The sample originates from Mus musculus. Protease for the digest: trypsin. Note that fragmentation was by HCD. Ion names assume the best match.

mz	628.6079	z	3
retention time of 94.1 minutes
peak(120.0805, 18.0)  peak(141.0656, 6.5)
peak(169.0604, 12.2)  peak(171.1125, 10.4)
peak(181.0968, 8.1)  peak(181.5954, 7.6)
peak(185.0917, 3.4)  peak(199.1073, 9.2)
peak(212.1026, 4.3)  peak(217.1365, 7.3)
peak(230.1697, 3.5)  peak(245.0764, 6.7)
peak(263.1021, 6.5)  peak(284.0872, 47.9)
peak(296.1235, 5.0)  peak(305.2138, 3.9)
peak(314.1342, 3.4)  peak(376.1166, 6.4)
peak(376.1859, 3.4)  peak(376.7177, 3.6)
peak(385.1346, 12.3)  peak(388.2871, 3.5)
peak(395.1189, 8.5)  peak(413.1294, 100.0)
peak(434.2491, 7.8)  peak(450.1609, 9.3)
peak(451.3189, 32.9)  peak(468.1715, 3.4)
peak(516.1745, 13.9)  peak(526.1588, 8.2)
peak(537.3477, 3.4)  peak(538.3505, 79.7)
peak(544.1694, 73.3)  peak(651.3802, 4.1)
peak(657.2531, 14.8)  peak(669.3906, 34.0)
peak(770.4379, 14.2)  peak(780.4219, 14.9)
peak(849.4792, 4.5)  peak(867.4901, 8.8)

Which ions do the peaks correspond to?
451.3189: y1 +K(tmtpro)
538.3505: y2 +S
669.3906: y3 +M
770.4379: y4 +T
867.4901: y5 +P
434.2491: y5 2+
651.3802: y3-H2O
376.7177: y4-H2O 2+
849.4792: y5-H2O
169.0604: b2-H3PO4
284.0872: b3-H3PO4
413.1294: b4-H3PO4
544.1694: b5-H3PO4
657.2531: b6-H3PO4
171.1125: internal-PT-CO
181.0968: internal-PT-H2O
199.1073: internal-PT
245.0764: internal-DE
263.1021: internal-FD
296.1235: internal-DPT-H2O
314.1342: internal-DPT
376.1166: internal-DEM
376.1859: internal-IFD
120.0805: imm. F
305.2138: cleaved tag

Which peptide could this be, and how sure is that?
(ac)-S(ph)GDEMIFDPTMSK(tmtpro) [confident]

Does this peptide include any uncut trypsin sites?
Missed cleavages: none.